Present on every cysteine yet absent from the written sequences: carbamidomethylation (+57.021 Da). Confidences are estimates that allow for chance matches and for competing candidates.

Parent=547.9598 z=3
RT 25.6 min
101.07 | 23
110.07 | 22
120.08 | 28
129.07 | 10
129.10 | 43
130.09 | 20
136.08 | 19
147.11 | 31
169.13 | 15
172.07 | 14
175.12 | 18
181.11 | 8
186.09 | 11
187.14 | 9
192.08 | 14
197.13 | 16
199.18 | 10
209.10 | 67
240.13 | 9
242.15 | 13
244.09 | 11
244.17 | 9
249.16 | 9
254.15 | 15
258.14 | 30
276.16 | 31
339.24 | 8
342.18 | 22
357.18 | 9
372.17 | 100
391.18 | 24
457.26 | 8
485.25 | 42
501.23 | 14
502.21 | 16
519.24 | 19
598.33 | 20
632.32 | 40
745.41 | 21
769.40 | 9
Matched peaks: 147.11: y1 +K | 276.16: y2 +E | 391.18: y3 +D | 519.24: y4 +Q | 632.32: y5 +L | 745.41: y6 +I | 209.10: b2 +AH | 372.17: b3 +Y | 485.25: b4 +I | 598.33: b5 +L | 769.40: b7 +NG | 129.10: y1-18 | 130.09: y1-17 | 258.14: y2-18 | 501.23: y4-18 | 502.21: y4-17 | 181.11: a2 | 457.26: a4 | 172.07: int NG | 186.09: int GQ | 242.15: int QI | 244.09: int QD | 357.18: int LQD | 101.07: imm(Q) | 110.07: imm(H) | 136.08: imm(Y)
Interpretation: AHYILNGQILQDEK - almost certain
Monoisotopic mass: 1640.8522 Da | Error: +3.3 ppm | Matched intensity: 78% | Backbone bonds with an ion: 11 of 13 | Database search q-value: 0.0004 | Protein match: Pregnancy zone protein (LOC100061763, F6REX3) | Position in protein: 476-489 | Organism: Equus caballus | Neutral mass: 1640.858 Da | Stretches of unproven order: A1-H2, N6-G7

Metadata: The analysed material came from Equus caballus. The sample: material: synovial fluid; extract: ProteoMiner depleted. Proteins were subjected to digestion with trypsin. The data come from Q Exactive.